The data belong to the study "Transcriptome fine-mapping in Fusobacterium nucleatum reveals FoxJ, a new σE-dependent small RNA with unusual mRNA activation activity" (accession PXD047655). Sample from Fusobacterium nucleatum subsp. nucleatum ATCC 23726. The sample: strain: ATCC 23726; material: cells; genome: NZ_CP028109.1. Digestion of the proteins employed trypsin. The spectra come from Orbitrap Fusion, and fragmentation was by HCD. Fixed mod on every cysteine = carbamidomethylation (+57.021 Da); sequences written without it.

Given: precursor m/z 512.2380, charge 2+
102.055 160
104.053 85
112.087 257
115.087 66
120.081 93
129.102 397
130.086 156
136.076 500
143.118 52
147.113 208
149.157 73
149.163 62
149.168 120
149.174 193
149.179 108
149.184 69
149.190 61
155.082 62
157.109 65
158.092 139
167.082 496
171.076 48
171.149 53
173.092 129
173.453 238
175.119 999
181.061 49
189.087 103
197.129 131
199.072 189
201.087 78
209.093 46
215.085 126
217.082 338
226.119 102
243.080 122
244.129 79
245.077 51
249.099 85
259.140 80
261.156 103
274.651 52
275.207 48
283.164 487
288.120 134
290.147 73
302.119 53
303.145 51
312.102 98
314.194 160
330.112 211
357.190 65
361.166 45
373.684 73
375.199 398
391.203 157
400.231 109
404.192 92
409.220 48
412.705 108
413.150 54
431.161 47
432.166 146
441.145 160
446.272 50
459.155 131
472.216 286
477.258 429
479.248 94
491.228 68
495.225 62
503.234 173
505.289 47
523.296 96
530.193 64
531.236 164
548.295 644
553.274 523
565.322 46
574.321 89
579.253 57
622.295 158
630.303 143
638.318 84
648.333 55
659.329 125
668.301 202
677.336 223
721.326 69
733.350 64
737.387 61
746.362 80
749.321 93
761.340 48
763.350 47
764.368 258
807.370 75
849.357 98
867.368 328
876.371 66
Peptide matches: {"[-17.0265]-QMSEAYRR": "98%"}
PTMs: cyclisation to pyroglutamate on the N-terminus; Calculated mass: 1022.4604 Da; Mass error: +1.1 ppm; Share of listed intensity explained: 41%; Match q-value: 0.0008; From protein: Isoleucine--tRNA ligase (ileS, Q8RH47); Residues: 651-658; Protein's organism: Fusobacterium nucleatum; Stretches of unproven order: Q1-M2, Y6-R7
Peak identities: 102.055 is Imm-E | 104.053 is Imm-M | 112.087 is Imm-R-17 | 136.076 is Imm-Y | 157.109 is y(1)-18 | 158.092 is y(1)-17 | 175.119 is y(1) | 215.085 is a(2) | 243.080 is b(2) | 274.651 is y(4)-17^2+ | 283.164 is y(4)^2+ | 288.120 is internal-SEA | 302.119 is a(3) | 312.102 is b(3)-18 | 314.194 is y(2)-17 | 330.112 is b(3) | 391.203 is y(6)^2+ | 431.161 is a(4) | 441.145 is b(4)-18 | 459.155 is b(4) | 477.258 is y(3)-17 | 503.234 is parent-18^2+ | 530.193 is b(5) | 548.295 is y(4)-17 | 565.322 is y(4) | 677.336 is y(5)-17 | 764.368 is y(6)-17 | 849.357 is b(7)